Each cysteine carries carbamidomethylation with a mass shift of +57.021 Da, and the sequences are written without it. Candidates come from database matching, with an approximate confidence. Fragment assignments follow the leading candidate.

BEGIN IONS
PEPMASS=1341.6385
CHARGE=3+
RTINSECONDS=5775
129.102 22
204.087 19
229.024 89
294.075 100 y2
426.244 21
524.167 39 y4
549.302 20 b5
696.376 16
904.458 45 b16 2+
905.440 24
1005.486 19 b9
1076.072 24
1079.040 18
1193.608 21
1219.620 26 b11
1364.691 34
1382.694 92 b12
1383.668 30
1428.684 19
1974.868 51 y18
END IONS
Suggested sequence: KVYGTPETELTYPTNIVAAPLAEEEHVSSATSITECD
How sure: tentative, 60%
Neutral mass: 4021.894 Da

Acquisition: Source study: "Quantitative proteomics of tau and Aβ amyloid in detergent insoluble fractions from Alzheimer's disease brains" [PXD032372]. Material from Homo sapiens was analysed. Conditions of this sample: material: frontal cortex; clinical group: Alzheimer's disease. Proteins were subjected to digestion with Lys-N. How were the spectra acquired? On Orbitrap Eclipse, using HCD.